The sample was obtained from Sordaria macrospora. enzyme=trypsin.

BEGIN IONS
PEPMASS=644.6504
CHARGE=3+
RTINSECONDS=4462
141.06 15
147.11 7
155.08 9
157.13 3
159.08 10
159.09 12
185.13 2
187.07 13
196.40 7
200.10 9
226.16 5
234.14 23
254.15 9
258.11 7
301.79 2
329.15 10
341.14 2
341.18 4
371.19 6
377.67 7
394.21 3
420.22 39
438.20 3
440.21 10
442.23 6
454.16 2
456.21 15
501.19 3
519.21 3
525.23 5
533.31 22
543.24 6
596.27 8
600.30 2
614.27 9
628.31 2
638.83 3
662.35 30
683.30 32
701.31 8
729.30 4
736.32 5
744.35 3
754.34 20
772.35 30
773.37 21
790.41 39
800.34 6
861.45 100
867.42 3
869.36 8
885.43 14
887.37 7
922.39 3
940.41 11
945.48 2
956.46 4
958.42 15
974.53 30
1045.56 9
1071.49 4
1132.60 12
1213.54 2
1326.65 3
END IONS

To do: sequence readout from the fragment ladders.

The precursor at m/z 644.6504 with charge 3+ has a neutral mass of 1930.929 Da.

y ions in order from the C-terminus, measured from water plus a proton (19.018):
y1 147.11: +128.09 = K
y2 234.14: +87.03 = S
y3 420.22: +186.08 = W
y4 533.31: +113.09 = L/I
y5 662.35: +129.04 = E
y6 790.41: +128.06 = Q
y7 861.45: +71.04 = A
y8 974.53: +113.08 = L/I
y9 1045.56: +71.03 = A
y10 1132.60: +87.04 = S
MH+ - last y ion: 799.34 = a gap (residues unknown)

Start at 1.007 (a proton) and follow the b series from the N-terminus:
b 187.07: +186.06 = possibly W, or A + D, or E + G
b 341.14: +154.07 = possibly G + P
b 440.21: +99.07 = V
b 729.30: +289.09 = possibly C(+57.02) + E
b 800.34: +71.04 = A
b 887.37: +87.03 = S
b 958.42: +71.05 = A
b 1071.49: +113.07 = L/I

Sequence with mass gaps: <gap 186.06><gap 154.07>V<gap 289.09>ASALAQELWSK. Any L could be I.

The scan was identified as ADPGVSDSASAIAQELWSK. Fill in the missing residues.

186.06 Da is AD, whose residues add up to 186.064.
154.07 Da is PG, whose residues add up to 154.074.
289.09 Da is SDS, whose residues add up to 289.091.
Calculated mass 1930.927 Da; observed 1930.929 Da.

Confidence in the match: 98%
Peak assignments: y1 = 147.11, internal PG = 155.08, internal AI-28 = 157.13, a2 = 159.08, imm W = 159.09, internal AI = 185.13, b2 = 187.07, internal AQ = 200.10, y2 = 234.14, internal PGV = 254.15, internal QE = 258.11, internal AQE = 329.15, b4 = 341.14, internal PGVS = 341.18, internal QEL = 371.19, y3 = 420.22, b5 = 440.21, internal IAQE = 442.23, internal PGVSD = 456.21, y4 = 533.31, internal PGVSDS = 543.24, y5 = 662.35, a8 = 701.31, b8 = 729.30, a9 = 772.35, y6-17 = 773.37, y6 = 790.41, b9 = 800.34, y7 = 861.45, b10-18 = 869.36, b10 = 887.37, b11-18 = 940.41, b11 = 958.42, y8 = 974.53, y9 = 1045.56, b12 = 1071.49, y10 = 1132.60